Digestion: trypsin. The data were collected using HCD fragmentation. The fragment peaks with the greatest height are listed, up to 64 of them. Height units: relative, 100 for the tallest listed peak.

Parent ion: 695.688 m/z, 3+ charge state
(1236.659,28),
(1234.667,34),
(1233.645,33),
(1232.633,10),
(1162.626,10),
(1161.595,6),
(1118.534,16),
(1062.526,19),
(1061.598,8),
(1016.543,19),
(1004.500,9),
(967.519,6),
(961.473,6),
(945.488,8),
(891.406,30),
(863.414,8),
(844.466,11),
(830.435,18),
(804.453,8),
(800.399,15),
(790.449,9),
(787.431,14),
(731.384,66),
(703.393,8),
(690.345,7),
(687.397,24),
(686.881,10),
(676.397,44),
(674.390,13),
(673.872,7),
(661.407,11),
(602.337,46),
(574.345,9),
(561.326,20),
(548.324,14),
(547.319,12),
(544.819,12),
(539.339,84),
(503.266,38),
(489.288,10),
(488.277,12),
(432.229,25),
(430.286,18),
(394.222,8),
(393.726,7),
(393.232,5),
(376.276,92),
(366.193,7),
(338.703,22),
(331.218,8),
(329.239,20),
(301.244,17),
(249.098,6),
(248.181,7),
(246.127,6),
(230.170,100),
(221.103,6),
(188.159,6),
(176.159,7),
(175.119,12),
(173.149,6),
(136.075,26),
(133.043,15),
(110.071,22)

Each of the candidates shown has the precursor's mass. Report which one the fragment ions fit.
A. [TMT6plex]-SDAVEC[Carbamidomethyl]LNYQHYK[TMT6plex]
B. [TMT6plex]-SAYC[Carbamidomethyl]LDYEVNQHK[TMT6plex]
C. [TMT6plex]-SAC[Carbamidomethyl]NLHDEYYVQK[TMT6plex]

Final answer: A, [TMT6plex]-SDAVEC[Carbamidomethyl]LNYQHYK[TMT6plex].

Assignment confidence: 99%
Fragment matches: 376.276 -> y1 +K[TMT6plex]; 539.339 -> y2 +Y; 676.397 -> y3 +H; 338.703 -> y3++; 804.453 -> y4 +Q; 967.519 -> y5 +Y; 432.229 -> b2 +[TMT6plex]-SD; 503.266 -> b3 +A; 602.337 -> b4 +V; 731.384 -> b5 +E; 891.406 -> b6 +C[Carbamidomethyl]; 1004.500 -> b7 +L; 1118.534 -> b8 +N; 787.431 -> y4-NH3; 394.222 -> y4-NH3++; 863.414 -> a6; 110.071 -> immonium H; 133.043 -> immonium C(cam); 136.075 -> immonium Y; 230.170 -> intact tag
Likely interfering peptide: [TMT6plex]-TGTLELGDK[TMT6plex]/2 at m/z 696.41, with 489.288 -> b3; 548.324 -> y3; 661.407 -> y4; 790.449 -> y5; 1016.543 -> b8; 1061.598 -> y8